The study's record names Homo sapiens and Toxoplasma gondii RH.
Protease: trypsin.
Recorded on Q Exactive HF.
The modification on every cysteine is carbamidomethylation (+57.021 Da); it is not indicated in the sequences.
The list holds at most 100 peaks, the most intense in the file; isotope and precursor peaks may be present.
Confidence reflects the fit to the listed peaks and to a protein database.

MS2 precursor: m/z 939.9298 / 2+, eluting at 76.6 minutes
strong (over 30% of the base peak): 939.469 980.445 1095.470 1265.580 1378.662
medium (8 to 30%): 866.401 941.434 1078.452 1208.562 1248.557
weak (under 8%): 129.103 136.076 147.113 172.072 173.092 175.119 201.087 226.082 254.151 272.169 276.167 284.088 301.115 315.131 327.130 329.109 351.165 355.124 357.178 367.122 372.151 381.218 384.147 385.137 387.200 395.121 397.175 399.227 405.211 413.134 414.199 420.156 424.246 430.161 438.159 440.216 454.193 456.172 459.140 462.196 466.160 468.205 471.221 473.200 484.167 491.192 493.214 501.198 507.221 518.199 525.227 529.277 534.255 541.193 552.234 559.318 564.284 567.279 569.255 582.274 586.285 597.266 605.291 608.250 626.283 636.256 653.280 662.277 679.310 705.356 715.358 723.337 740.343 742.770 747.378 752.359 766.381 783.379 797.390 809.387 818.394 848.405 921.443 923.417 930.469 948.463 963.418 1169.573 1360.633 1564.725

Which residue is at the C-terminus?
Arginine, symbol R.

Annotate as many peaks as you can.
175.119: y1, 276.167: y2, 405.211: y3, 534.255: y4, 605.291: y5, 752.359: y6, 809.387: y7, 866.401: y8, 980.445: y9, 1095.470: y10, 1208.562: y11, 1265.580: y12, 1378.662: y13, 1564.725: y15, 201.087: b2, 315.131: b3, 372.151: b4, 501.198: b5, 387.200: y3-H2O, 963.418: y9-NH3, 1078.452: y10-NH3, 1248.557: y12-NH3, 355.124: b4-NH3, 484.167: b5-NH3, 766.381: b8-H2O, 173.092: a2, 473.200: a5, 172.072: int(NG), 301.115: int(ENG), 357.178: int(GELG), 399.227: int(LGID), 414.199: int(NGEL), 430.161: int(ENGE)

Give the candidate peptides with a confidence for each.
AENGELGIDNGGFAEETR
Confidence: very strong, 99%
Alternative assignments: -

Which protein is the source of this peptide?
Uncharacterized protein (TGVEG_243378, A0A125YHI3, Toxoplasma gondii), residues 76 to 93; number of other genes with the same peptide: 1.